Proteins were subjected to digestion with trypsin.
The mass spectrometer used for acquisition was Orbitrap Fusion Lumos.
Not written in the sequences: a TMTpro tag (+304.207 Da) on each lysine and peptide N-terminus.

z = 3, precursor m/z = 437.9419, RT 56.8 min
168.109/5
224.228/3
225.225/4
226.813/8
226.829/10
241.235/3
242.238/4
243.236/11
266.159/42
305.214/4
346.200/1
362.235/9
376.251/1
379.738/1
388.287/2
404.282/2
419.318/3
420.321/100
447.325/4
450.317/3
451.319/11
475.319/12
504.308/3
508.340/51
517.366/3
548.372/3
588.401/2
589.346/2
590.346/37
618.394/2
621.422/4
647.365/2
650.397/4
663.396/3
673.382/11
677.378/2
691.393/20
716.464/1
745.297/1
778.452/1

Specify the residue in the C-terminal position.
Lysine, K.

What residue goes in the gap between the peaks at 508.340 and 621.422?
A residue mass of 113.084, that of leucine or isoleucine (L/I), matches the observed gap of 113.082.

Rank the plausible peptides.
GIDTLGK
Estimated probability: 98%

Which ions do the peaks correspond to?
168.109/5 ?
224.228/3 ?
225.225/4 ?
226.813/8 ?
226.829/10 ?
241.235/3 ?
242.238/4 ?
243.236/11 ?
266.159/42 ?
305.214/4 intact tag
346.200/1 ?
362.235/9 b1+
376.251/1 ?
379.738/1 ?
388.287/2 ?
404.282/2 ?
419.318/3 ?
420.321/100 ?
447.325/4 a2+
450.317/3 ?
451.319/11 y1+
475.319/12 b2+
504.308/3 ?
508.340/51 y2+
517.366/3 ?
548.372/3 ?
588.401/2 ?
589.346/2 ?
590.346/37 b3+
618.394/2 ?
621.422/4 y3+
647.365/2 ?
650.397/4 ?
663.396/3 a4+
673.382/11 b4-H2O+
677.378/2 ?
691.393/20 b4+
716.464/1 ?
745.297/1 ?
778.452/1 ?

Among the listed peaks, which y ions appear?
y1, y2 and y3.

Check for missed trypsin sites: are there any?
Count: 0.

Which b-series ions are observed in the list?
b1, b2, b3 and b4.